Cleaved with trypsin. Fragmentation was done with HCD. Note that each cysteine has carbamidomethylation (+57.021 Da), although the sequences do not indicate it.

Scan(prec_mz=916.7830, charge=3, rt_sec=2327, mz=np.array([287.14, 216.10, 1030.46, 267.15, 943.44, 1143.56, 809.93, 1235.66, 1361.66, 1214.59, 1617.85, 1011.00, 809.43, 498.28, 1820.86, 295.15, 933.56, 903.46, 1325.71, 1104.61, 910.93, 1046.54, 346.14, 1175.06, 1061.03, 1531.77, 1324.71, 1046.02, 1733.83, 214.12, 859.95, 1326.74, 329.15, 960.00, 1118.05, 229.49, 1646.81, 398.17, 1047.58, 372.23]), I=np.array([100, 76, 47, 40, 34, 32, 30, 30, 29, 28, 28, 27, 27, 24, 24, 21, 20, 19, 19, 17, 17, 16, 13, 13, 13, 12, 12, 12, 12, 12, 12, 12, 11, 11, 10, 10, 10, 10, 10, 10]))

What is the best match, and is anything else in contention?
SQAINDVSISSDGLFALSGSWDHSVR (very high, 99%)

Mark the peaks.
216.10 is b2, 287.14 is b3, 329.15 is internal-NDV, 498.28 is y4, 910.93 is y17++, 943.44 is y8, 1011.00 is y19++, 1030.46 is y9, 1143.56 is y10, 1175.06 is y22++, 1214.59 is y11, 1361.66 is y12, 1531.77 is y14, 1733.83 is y16, 1820.86 is y17

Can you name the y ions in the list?
y4, y8, y9, y10, y11, y12, y14, y16, y17, y19 and y22.